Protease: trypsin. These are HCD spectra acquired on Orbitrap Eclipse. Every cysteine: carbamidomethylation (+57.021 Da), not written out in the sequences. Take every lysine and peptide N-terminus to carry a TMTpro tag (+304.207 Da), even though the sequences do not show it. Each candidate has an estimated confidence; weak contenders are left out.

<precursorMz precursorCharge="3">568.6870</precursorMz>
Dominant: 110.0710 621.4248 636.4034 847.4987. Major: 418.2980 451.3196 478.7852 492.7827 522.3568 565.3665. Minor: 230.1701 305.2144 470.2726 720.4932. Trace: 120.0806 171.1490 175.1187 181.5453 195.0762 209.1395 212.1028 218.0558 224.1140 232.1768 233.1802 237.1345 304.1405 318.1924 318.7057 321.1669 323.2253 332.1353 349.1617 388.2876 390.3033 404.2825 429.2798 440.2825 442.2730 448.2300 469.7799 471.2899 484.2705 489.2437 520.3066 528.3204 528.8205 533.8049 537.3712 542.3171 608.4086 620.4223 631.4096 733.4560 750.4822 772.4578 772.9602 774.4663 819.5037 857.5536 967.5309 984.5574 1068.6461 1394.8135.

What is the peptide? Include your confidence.
IFAPNHVVAK (0.99)

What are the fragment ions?
451.3196 = y1; 522.3568 = y2; 621.4248 = y3; 720.4932 = y4; 857.5536 = y5; 429.2798 = y5²⁺; 1068.6461 = y7; 418.2980 = b1; 565.3665 = b2; 636.4034 = b3; 733.4560 = b4; 847.4987 = b5; 984.5574 = b6; 492.7827 = b6²⁺; 542.3171 = b7²⁺; 967.5309 = b6-NH3; 484.2705 = b6-NH3²⁺; 533.8049 = b7-NH3²⁺; 390.3033 = a1; 537.3712 = a2; 608.4086 = a3; 819.5037 = a5; 209.1395 = internal HV-CO; 212.1028 = internal PN; 237.1345 = internal HV; 349.1617 = internal PNH; 448.2300 = internal PNHV; 110.0710 = immonium H; 120.0806 = immonium F; 305.2144 = whole tag